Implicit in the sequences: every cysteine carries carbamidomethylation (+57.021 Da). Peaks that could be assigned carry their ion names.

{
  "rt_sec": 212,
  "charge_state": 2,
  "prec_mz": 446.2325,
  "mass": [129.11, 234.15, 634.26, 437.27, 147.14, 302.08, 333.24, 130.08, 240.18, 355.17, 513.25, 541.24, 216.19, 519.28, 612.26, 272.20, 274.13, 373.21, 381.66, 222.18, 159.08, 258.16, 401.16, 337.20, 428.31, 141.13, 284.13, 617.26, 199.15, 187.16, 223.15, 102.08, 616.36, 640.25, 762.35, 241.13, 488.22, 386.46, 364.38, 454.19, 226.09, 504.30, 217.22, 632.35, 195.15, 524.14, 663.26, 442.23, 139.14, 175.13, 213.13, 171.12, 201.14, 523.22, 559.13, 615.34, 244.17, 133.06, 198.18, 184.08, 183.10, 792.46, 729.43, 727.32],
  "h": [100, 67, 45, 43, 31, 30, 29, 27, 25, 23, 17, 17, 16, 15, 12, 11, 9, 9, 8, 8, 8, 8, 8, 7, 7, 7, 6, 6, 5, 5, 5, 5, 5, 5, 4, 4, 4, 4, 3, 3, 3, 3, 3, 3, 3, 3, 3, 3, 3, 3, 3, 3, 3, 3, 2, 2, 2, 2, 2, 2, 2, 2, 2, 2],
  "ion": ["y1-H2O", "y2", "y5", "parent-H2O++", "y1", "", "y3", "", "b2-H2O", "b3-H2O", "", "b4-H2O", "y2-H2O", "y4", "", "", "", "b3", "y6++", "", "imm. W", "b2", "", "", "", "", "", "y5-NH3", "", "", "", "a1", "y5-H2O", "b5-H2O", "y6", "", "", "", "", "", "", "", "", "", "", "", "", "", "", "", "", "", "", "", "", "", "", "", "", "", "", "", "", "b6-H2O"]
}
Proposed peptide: EKDWVSK
Reliability: near certain, 99%
Intensity explained: 66%; Precursor neutral mass: 890.450 Da; Residues the ladder does not order: none

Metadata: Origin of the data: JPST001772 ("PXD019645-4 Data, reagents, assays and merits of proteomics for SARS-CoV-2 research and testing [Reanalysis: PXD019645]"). Proteins were cut into peptides with trypsin. Recorded on Orbitrap Fusion Lumos. Fragment tolerance: 0.5 m/z.